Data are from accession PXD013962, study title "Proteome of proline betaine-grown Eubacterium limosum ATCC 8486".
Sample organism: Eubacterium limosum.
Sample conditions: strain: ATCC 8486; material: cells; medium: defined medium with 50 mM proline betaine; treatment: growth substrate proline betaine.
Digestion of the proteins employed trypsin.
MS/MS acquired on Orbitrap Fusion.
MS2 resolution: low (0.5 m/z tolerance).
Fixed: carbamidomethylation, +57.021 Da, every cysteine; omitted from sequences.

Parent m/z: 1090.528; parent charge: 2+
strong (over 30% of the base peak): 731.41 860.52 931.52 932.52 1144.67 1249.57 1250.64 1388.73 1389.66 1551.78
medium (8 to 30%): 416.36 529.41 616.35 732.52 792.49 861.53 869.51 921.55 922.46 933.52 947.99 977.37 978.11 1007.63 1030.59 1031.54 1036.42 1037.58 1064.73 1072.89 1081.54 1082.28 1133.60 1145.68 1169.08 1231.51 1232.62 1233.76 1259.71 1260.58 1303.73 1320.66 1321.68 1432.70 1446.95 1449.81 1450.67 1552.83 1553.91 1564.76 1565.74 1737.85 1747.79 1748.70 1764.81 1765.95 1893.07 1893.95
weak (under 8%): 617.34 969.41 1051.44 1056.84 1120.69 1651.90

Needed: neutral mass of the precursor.
2179.041 Da = 2 × (m/z − 1.00728).

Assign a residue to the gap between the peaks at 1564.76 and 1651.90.
Spacing 87.14 -> serine (S), residue mass 87.03.

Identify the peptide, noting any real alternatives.
1. LLTDWYEDNVAEDSIQLR: 0.99

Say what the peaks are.
416.36: y3
529.41: y4
616.35: y5
617.34: y5 13C
731.41: y6
732.52: y6 13C
792.49: b6
860.52: y7
861.53: y7 13C
869.51: y14^2
921.55: b7
931.52: y8
932.52: y8 13C
1030.59: y9
1031.54: y9 13C
1036.42: b8
1037.58: b8 13C
1081.54: parent-18^2
1133.60: b9-17
1144.67: y10
1145.68: y10 13C
1232.62: b10-17
1233.76: b10-17 13C
1249.57: b10
1250.64: b10 13C
1259.71: y11
1260.58: y11 13C
1320.66: b11
1321.68: b11 13C
1388.73: y12
1389.66: y12 13C
1432.70: b12-17
1449.81: b12
1450.67: b12 13C
1551.78: y13
1552.83: y13 13C
1564.76: b13
1565.74: b13 13C
1651.90: b14
1737.85: y14
1747.79: b15-17
1748.70: b15-17 13C
1764.81: b15
1765.95: b15 13C